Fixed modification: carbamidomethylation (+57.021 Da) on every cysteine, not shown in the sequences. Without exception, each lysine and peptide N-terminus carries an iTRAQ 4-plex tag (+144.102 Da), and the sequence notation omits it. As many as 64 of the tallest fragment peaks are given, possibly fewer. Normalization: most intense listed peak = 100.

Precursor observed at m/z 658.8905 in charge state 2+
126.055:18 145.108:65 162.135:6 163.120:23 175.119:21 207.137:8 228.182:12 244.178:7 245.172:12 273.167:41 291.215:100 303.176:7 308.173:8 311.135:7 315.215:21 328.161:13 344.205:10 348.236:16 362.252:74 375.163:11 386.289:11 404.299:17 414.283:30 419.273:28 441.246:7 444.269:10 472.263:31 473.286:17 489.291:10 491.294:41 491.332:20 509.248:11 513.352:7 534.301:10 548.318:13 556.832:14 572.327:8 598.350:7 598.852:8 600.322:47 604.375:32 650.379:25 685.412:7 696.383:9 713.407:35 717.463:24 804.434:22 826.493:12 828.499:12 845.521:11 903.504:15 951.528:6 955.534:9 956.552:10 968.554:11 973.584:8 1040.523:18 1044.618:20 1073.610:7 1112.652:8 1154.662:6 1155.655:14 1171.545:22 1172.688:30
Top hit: QAQQLIEAK [0.90]
Modifications: only the fixed ones; Chemical formula: C52[13C]6H101N15[15N]2O17; Calculated monoisotopic mass: 1315.7703 Da; Share of listed intensity explained: 57%; Backbone bonds with an ion: 8 of 8; Neutral mass: 1315.766 Da
Identified fragments:
126.055 18 n/a
145.108 65 intact tag
162.135 6 n/a
163.120 23 n/a
175.119 21 n/a
207.137 8 n/a
228.182 12 n/a
244.178 7 n/a
245.172 12 a1
273.167 41 b1
291.215 100 y1
303.176 7 n/a
308.173 8 n/a
311.135 7 n/a
315.215 21 n/a
328.161 13 int AQQ
344.205 10 b2
348.236 16 n/a
362.252 74 y2
375.163 11 n/a
386.289 11 n/a
404.299 17 n/a
414.283 30 n/a
419.273 28 n/a
441.246 7 int AQQL
444.269 10 a3
472.263 31 b3
473.286 17 y3-H2O
489.291 10 n/a
491.294 41 y3
491.332 20 n/a
509.248 11 n/a
513.352 7 n/a
534.301 10 n/a
548.318 13 n/a
556.832 14 n/a
572.327 8 a4
598.350 7 n/a
598.852 8 n/a
600.322 47 b4
604.375 32 y4
650.379 25 precursor-NH3 2+
685.412 7 a5
696.383 9 b5-NH3
713.407 35 b5
717.463 24 y5
804.434 22 n/a
826.493 12 b6
828.499 12 y6-NH3
845.521 11 y6
903.504 15 n/a
951.528 6 n/a
955.534 9 b7
956.552 10 y7-NH3
968.554 11 n/a
973.584 8 y7
1040.523 18 n/a
1044.618 20 y8
1073.610 7 n/a
1112.652 8 n/a
1154.662 6 n/a
1155.655 14 n/a
1171.545 22 n/a
1172.688 30 n/a

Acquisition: Biological source: Mus musculus. Proteins were digested with trypsin. Source instrument: Q Exactive.